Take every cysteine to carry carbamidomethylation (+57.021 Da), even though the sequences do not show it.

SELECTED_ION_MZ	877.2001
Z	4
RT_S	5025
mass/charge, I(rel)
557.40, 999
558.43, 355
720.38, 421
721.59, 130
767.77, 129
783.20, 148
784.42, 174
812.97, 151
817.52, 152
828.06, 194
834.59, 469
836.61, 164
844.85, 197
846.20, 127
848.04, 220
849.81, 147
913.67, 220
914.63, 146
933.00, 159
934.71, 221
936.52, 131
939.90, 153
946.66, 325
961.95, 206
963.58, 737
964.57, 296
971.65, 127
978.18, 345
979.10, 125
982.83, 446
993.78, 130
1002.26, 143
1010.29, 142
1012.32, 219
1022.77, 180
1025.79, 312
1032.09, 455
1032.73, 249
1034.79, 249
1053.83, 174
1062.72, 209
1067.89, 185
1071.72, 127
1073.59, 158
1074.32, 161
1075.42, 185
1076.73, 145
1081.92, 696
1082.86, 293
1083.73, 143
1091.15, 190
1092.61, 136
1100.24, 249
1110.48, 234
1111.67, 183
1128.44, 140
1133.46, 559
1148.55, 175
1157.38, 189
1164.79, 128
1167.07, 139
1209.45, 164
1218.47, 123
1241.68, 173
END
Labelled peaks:
557.40  y5
720.38  y6 +Y
834.59  y7 +N
963.58  y8 +E
1062.72  y9 +V
1025.79  y18++
1133.46  y20++ +TN
1218.47  y22++ +GL
784.42  b7
913.67  b8 +E
1071.72  b10 +GT
1241.68  b12 +GL
836.61  b16++
1157.38  b22++
817.52  y7-NH3
558.43  y5 isotope
914.63  b8 isotope
964.57  y8 isotope
Putative peptide: TLEVLDLEGTGLTNQSAQTLLDMVENYPTALR [0.90]
Formula: C151H249N39O54S
Monoisotopic mass: 3504.7658 Da
Cleavages seen: 12 of 31
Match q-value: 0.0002
Observed mass: 3504.771 Da

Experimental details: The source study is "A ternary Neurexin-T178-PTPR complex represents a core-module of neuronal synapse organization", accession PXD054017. Organisms in this study: Mus musculus and Rattus norvegicus. The proteins were cleaved with trypsin. MS2 fragmentation method: CID. Low-resolution MS/MS; allow 0.5 m/z on fragment masses.